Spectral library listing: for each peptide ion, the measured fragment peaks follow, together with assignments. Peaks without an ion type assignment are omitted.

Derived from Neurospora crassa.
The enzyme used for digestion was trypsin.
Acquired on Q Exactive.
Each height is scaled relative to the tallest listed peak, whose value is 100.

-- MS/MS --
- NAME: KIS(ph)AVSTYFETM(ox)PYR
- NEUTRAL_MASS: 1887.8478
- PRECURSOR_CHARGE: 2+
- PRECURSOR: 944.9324
m/z | height | assignment
101.1080 | 16 | a1
120.0810 | 61 | Imm-F
136.0760 | 46 | Imm-Y
175.1190 | 83 | y1
224.1760 | 20 | b2-H2O
225.1600 | 32 | b2-NH3
242.1870 | 82 | b2
311.2080 | 29 | b3-H3PO4
382.2460 | 25 | b4-H3PO4
418.2080 | 30 | y3-NH3
435.2380 | 35 | y3
481.3150 | 50 | b5-H3PO4
619.3250 | 26 | y5-CH4SO
748.3700 | 18 | y6-CH4SO
895.4280 | 36 | y7-CH4SO
895.9560 | 27 | parent-H3PO4²⁺
959.4350 | 19 | y7
1058.5000 | 32 | y8-CH4SO
1159.5380 | 29 | y9-CH4SO
1246.5790 | 100 | y10-CH4SO
1310.5710 | 28 | y10
1345.6460 | 33 | y11-CH4SO
1416.6860 | 35 | y12-CH4SO
Assignment confidence: 98%

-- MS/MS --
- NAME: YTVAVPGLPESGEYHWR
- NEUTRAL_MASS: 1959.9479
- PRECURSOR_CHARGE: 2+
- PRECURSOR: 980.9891
m/z | height | assignment
110.0720 | 9 | Imm-H
136.0760 | 51 | Imm-Y
143.1180 | 11 | int(VA-CO)
155.0820 | 47 | int(PG)
171.1130 | 23 | int(VA)
173.1290 | 10 | int(TV-CO)
175.1190 | 21 | y1
199.1090 | 9 | int(PE-CO)
201.1240 | 18 | int(TV)
227.1030 | 24 | int(PE)
237.1250 | 14 | a2
247.1080 | 55 | b2-H2O
254.1500 | 15 | int(VPG)
265.1190 | 38 | b2
268.1660 | 16 | int(AVP)
270.1830 | 9 | int(VAV)
272.1610 | 41 | int(TVA)
346.1770 | 97 | b3-H2O
361.2010 | 7 | y2
364.1870 | 40 | b3
371.2330 | 11 | int(TVAV)
407.2300 | 18 | a4
417.2130 | 38 | b4-H2O
435.2250 | 60 | b4
498.2590 | 8 | y3
516.2860 | 9 | b5-H2O
580.7590 | 18 | y9²⁺
661.3230 | 15 | y4
934.4190 | 22 | y7
1063.4620 | 8 | y8
1160.5150 | 60 | y9
1330.6169 | 7 | y11
1410.6400 | 9 | y12-NH3
1427.6720 | 100 | y12
Assignment confidence: 90%

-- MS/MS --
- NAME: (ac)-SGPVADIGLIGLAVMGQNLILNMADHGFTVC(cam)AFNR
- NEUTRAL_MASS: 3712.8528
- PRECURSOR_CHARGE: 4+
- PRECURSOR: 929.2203
m/z | height | assignment
104.0530 | 16 | Imm-M
143.1180 | 17 | int(VA-CO)
155.0820 | 18 | int(GP)
169.0610 | 11 | b2-H2O
169.1340 | 43 | int(PV-CO)
171.1130 | 22 | int(VA)
175.1190 | 12 | y1
186.0870 | 12 | int(GQ)
197.1290 | 13 | int(PV)
200.1400 | 11 | int(NL-CO)
201.1240 | 10 | int(TV)
228.1340 | 17 | int(NL)
242.1510 | 21 | int(GLA)
254.1500 | 16 | int(GPV)
284.1250 | 52 | b3
284.1970 | 22 | int(IGL)
286.1400 | 23 | int(VAD)
300.1300 | 19 | int(GQN)
317.1280 | 10 | int(MGQ)
341.2190 | 32 | int(NLI)
355.1980 | 46 | a4
357.1770 | 12 | int(ADIG)
365.1840 | 21 | b4-H2O
383.1940 | 100 | b4
399.2250 | 14 | int(VADI)
413.2150 | 15 | int(GQNL)
436.2260 | 15 | y3
454.2300 | 28 | b5
454.3020 | 13 | int(NLIL)
507.2710 | 12 | y4
551.2460 | 26 | b6-H2O
569.2550 | 19 | b6
667.2980 | 28 | y5
721.3500 | 12 | b8-H2O
739.3600 | 24 | b8
766.3650 | 12 | y6
852.4460 | 10 | b9
867.4190 | 23 | y7
876.9040 | 21 | y15²⁺
933.4460 | 21 | y16²⁺
1014.4800 | 12 | y8
1071.5040 | 44 | y9
1139.5450 | 22 | y20²⁺
1205.0680 | 13 | y21²⁺
1208.5649 | 39 | y10
1323.5980 | 20 | y11
1394.6260 | 14 | y12
1639.7250 | 12 | y14
1752.7980 | 11 | y15
Assignment confidence: 99%

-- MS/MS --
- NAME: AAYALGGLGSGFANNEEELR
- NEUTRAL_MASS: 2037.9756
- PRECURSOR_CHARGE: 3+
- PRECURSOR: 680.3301
m/z | height | assignment
115.0870 | 10 | a2
120.0810 | 65 | Imm-F
136.0760 | 100 | Imm-Y
158.0930 | 8 | y1-NH3
175.1200 | 47 | y1
228.1350 | 11 | int(LGG)
271.1770 | 6 | y2-NH3
288.2040 | 36 | y2
306.1460 | 29 | b3
377.1840 | 11 | b4
417.2460 | 12 | y3
546.2910 | 19 | y4
675.3310 | 13 | y5
789.3750 | 13 | y6
886.3900 | 13 | y7-NH3
903.4210 | 22 | y7
957.4310 | 8 | y8-NH3
974.4570 | 22 | y8
Assignment confidence: 99%

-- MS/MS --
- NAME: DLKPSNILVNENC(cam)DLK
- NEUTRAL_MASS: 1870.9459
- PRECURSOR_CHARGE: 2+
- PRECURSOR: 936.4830
m/z | height | assignment
129.1030 | 100 | y1-H2O
130.0870 | 5 | y1-NH3
147.1130 | 7 | y1
201.1240 | 9 | a2
229.1190 | 2 | b2
242.1870 | 3 | y2-H2O
260.1970 | 6 | y2
299.1360 | 7 | int(PSN)
339.2030 | 2 | b3-H2O
375.2240 | 2 | y3
390.1080 | 3 | int(NC(cam)D)
412.2200 | 8 | int(PSNI)
454.2670 | 2 | b4
525.3040 | 4 | int(PSNIL)
535.2530 | 3 | y4
649.3030 | 5 | y5
778.3380 | 3 | y6
892.3850 | 14 | y7
991.4550 | 11 | y8
1104.5341 | 10 | y9
1217.6040 | 3 | y10
1418.6780 | 2 | y12
1498.7040 | 3 | y13-NH3
1515.7520 | 12 | y13
Assignment confidence: 99%